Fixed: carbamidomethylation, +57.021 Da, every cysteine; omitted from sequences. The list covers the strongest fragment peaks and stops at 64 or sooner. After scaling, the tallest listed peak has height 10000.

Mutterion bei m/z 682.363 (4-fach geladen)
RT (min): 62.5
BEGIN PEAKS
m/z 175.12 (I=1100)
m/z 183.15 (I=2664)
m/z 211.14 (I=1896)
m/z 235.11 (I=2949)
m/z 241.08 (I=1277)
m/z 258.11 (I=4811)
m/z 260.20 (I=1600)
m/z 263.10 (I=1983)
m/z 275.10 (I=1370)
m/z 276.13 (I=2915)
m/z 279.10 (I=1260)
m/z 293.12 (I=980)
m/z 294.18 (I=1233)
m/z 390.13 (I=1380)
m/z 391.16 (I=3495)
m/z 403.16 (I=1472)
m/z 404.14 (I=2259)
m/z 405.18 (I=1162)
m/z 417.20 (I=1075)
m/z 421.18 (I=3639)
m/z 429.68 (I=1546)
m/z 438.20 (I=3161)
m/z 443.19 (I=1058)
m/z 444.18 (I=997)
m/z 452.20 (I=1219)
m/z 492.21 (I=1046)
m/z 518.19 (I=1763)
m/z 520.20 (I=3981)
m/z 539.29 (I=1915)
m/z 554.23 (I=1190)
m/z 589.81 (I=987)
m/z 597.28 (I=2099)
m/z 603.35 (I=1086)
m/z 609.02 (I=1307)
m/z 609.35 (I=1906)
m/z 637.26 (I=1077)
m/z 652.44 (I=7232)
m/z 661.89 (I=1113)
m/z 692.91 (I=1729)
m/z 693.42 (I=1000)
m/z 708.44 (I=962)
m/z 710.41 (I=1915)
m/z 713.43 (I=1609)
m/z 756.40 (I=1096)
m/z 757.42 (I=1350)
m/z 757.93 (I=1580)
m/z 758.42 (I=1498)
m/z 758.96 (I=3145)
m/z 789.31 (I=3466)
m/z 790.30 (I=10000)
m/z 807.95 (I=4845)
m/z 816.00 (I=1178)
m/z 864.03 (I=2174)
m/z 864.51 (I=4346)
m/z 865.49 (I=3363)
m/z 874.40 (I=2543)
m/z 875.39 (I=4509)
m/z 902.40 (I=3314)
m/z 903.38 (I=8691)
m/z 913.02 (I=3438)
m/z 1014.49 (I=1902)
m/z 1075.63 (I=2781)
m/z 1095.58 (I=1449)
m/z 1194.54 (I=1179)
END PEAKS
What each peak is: [(260.20, "y(2)"), (294.18, "internal PPV"), (443.19, "b(8)-NH3^2"), (609.02, "y(16)^3"), (609.35, "y(16)^3 isotope"), (652.44, "y(6)"), (692.91, "y(12)^2"), (708.44, "y(13)-H3PO4^2"), (757.42, "y(13)^2"), (757.93, "y(13)^2 isotope"), (758.96, "y(14)-H3PO4^2"), (789.31, "b(7)"), (807.95, "y(14)^2"), (864.03, "y(16)-H3PO4^2"), (874.40, "a(8)"), (902.40, "b(8)"), (913.02, "y(16)^2")]
Rank 1: SSNRDDNLPLTEAVRPKT(ph)PPVVIK
Confidence in the match: 90%
Modified residues: phosphorylation on T18
Formula: C115H197N34O40P
Calculated mass: 2725.4164 Da
Matched intensity: 29%
Backbone bonds with an ion: 7 of 23
Protein: Synapse-associated protein 1 (Syap1, Q9D5V6)
Order taken from the database: S1-N7, P9-L10, A13-T18, P19-V22, I23-K24

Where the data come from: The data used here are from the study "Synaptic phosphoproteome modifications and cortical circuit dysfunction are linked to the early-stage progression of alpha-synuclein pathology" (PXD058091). Sample: Mus musculus. Proteolysis: trypsin. Instrument: Orbitrap Fusion Lumos, HCD.